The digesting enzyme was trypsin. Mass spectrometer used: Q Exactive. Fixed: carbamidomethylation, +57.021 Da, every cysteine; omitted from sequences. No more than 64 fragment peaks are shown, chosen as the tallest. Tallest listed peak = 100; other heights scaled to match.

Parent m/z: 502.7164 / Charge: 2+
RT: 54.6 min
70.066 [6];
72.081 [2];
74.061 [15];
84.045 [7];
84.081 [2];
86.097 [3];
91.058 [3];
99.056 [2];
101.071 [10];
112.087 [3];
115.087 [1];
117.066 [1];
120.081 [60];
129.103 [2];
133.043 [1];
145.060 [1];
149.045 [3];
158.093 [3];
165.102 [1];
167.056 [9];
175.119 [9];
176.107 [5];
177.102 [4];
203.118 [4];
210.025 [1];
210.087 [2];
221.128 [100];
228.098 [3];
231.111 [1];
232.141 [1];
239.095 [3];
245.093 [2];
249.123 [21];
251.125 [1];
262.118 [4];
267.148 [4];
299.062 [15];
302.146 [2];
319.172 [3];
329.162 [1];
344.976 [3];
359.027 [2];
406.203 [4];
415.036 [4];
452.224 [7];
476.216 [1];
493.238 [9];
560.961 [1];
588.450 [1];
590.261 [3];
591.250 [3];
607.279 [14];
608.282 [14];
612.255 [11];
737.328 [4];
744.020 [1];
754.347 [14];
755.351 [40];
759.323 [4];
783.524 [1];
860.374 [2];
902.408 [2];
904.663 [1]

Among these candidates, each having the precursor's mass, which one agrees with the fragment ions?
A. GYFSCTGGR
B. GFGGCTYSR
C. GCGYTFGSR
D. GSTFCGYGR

D.

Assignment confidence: very strong
Identified fragments: 120.081 [imm(F)]; 74.061 [imm(T)]; 612.255 [y5]; 175.119 [y1]; 452.224 [y4]; 759.323 [y6]; 112.087 [imm(R-NH3)]; 228.098 [b3-H2O]; 158.093 [y1-NH3]; 860.374 [y7]; 232.141 [y2]; 133.043 [imm(C(cam))]; 117.066 [a2]; 145.060 [b2]
Likely also present: TFFNSSGSR (2+, m/z 501.74): 249.123 [b2]; 319.172 [y3]; 406.203 [y4]; 493.238 [y5]; 607.279 [y6]; 754.347 [y7]